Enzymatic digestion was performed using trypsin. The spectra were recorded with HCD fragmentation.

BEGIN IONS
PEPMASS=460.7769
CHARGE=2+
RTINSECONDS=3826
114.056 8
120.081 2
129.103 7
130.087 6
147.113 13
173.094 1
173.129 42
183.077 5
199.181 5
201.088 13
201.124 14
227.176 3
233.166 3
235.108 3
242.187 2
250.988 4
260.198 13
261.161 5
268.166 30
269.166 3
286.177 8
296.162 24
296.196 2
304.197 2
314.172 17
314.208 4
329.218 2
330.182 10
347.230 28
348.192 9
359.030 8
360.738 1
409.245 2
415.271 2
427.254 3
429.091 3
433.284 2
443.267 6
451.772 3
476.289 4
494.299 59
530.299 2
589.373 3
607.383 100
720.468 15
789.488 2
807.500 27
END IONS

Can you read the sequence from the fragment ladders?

The precursor at m/z 460.7769, charge 2+, has a neutral mass of 919.539 Da.

Take water plus a proton (19.018) as the start and read the y series from the C-terminus:
y1 147.113: +128.095 = K
y2 260.198: +113.085 = L/I
y3 347.230: +87.032 = S
y4 494.299: +147.069 = F
y5 607.383: +113.084 = L/I
y6 720.468: +113.085 = L/I
y7 807.500: +87.032 = S
End of the y ladder to MH+: 113.05 = A with the terminal +42.01

With a proton (1.007) as the starting point, the b ladder from the N-terminus reads:
b1 114.056: +113.049 = A with the terminal +42.01
b2 201.088: +87.032 = S
b3 314.172: +113.084 = L/I
b4 427.254: +113.082 = L/I

The peptide [+42.0106]-ASLIFSLK is the match, with a theoretical mass of 919.538 Da. The steps do not tell L from I, so the letters chosen there are not shown by the ladders.

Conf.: secure, 99%
Fragment matches:
114.056,b1
120.081,immonium F
129.103,y1-H2O
130.087,y1-NH3
147.113,y1
173.094,a2
173.129,int SL-CO
183.077,b2-H2O
199.181,int LI-CO
201.088,b2
201.124,int SL
227.176,int LI
233.166,int IF-CO
235.108,int FS
242.187,y2-H2O
260.198,y2
261.161,int IF
286.177,a3
296.162,b3-H2O
296.196,int SLI-H2O
304.197,y5^2
314.172,b3
314.208,int SLI
329.218,y3-H2O
330.182,int IFS-H2O
347.230,y3
348.192,int IFS
360.738,y6^2
409.245,b4-H2O
427.254,b4
451.772,p-H2O^2
476.289,y4-H2O
494.299,y4
589.373,y5-H2O
607.383,y5
720.468,y6
789.488,y7-H2O
807.500,y7